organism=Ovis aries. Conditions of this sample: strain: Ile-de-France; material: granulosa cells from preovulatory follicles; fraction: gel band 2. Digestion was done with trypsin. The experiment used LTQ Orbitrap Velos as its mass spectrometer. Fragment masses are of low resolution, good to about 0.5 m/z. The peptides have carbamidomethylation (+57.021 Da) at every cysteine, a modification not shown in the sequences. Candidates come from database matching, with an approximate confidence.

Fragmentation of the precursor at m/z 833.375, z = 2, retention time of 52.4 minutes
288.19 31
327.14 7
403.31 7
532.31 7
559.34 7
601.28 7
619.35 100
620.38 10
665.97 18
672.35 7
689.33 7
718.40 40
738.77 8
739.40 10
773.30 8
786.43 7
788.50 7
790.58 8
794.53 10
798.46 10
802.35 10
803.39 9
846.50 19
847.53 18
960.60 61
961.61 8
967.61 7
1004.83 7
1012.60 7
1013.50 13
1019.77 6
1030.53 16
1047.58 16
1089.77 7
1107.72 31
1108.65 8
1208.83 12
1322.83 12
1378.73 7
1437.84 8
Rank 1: NNDNTFNQVSEDLR (confidence 0.99)
Mods: none
Calculated mass: 1664.7390 Da
Bond coverage: 11 of 13
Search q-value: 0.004
Precursor neutral mass: 1664.735 Da
Stretches of unproven order: L13-R14
Peak labels: 288.19 y2 | 327.14 b3-NH3 | 403.31 y3 | 532.31 y4 | 559.34 b5 | 601.28 y5-H2O | 619.35 y5 | 620.38 y5 iso1 | 689.33 b6-NH3 | 718.40 y6 | 802.35 b7-H2O | 846.50 y7 | 960.60 y8 | 961.61 y8 iso1 | 1030.53 b9-NH3 | 1047.58 b9 | 1089.77 y9-H2O | 1107.72 y9 | 1108.65 y9 iso1 | 1208.83 y10 | 1322.83 y11 | 1378.73 b12 | 1437.84 y12